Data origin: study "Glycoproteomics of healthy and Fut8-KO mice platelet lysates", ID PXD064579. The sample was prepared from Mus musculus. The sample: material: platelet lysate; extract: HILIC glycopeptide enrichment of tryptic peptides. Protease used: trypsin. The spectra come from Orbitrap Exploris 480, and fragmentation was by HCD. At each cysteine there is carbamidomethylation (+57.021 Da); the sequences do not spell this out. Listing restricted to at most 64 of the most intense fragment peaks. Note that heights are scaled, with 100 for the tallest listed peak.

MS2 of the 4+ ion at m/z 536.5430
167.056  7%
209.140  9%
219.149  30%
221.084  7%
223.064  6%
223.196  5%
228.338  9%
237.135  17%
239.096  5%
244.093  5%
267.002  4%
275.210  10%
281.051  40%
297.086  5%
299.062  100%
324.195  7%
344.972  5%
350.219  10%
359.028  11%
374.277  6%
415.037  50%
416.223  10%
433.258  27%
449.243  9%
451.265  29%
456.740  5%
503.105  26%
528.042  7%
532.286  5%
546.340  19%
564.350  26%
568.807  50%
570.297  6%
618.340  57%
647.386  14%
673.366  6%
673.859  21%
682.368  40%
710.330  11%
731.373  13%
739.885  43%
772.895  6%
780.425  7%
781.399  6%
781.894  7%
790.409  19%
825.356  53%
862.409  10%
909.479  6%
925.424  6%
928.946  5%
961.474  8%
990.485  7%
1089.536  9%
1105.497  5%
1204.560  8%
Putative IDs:
  HVLTLTDQVSRFNEEVKK, probability 0.80
  HVLTLTDQVTRFNDEVKK, probability 0.10
Neutral mass: 2142.143 Da
Assignments for the first candidate:
- y10 2+, 618.340
- y9 2+, 568.807
- y12 2+, 739.885
- y11 2+, 682.368
- b4, 451.265
- b4-H2O, 433.258
- b5, 564.350
- y11-NH3 2+, 673.859
- y13 2+, 790.409
- b5-H2O, 546.340
- b2, 237.135
- b6-H2O, 647.386
- y12-NH3 2+, 731.373
- y2, 275.210
- b3, 350.219
- a2, 209.140
- y15 4+, 449.243
- b7, 780.425
- b6-H2O 2+, 324.195
- y13-NH3 2+, 781.894
- y3, 374.277
- y11-H2O 2+, 673.366
- y13-H2O 2+, 781.399
- int(DQ), 244.093
- precursor-NH3 4+, 532.286